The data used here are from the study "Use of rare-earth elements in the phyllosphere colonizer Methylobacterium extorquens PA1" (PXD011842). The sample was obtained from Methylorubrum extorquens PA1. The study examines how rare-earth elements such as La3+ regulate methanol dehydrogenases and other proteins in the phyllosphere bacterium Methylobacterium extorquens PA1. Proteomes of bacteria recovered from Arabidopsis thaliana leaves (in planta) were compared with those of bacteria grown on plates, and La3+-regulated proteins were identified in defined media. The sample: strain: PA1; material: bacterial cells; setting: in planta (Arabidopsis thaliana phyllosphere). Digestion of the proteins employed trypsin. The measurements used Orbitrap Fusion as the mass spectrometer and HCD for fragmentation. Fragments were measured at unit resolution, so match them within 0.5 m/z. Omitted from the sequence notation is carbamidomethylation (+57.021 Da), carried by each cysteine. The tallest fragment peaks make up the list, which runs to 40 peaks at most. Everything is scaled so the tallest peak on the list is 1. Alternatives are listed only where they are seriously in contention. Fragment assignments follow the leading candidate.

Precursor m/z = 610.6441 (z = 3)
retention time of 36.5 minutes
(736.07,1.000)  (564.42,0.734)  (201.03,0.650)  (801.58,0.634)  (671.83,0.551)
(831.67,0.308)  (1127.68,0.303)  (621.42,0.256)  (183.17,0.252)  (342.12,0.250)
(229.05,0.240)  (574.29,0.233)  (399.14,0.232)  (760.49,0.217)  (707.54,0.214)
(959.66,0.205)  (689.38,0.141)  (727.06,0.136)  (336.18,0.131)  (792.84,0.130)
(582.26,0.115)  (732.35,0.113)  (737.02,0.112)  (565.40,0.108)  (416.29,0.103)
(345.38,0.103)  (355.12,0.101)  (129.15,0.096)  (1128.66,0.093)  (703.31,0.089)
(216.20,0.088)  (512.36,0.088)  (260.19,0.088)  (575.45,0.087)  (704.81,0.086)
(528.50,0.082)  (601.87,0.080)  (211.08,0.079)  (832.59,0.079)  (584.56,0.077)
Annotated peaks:
y1-H2O: 129.15
a2: 201.03
b2-H2O: 211.08
b2: 229.05
b3-H2O: 342.12
y6++: 345.38
y3: 416.29
y11++: 564.42
y5: 574.29
y5 iso1: 575.45
y12++: 621.42
y13++: 671.83
y6: 689.38
b7: 703.31
y14++: 707.54
y15-H2O++: 727.06
y15++: 736.07
y7: 760.49
y16++: 801.58
y8: 831.67
y8 iso1: 832.59
y9: 959.66
y11: 1127.68
y11 iso1: 1128.66
First choice: EVMGATNPAQAADGTIRK
Estimated confidence: high
Modified residues: none
Formula: C75H128N24O27S
Monoisotopic mass: 1828.9101 Da
Intensity explained: 78%
Bond coverage: 12 of 17
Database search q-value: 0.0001
Taxon: Methylorubrum extorquens
Order not shown by the fragments: E1-V2, P8-A9, G14-T15, I16-K18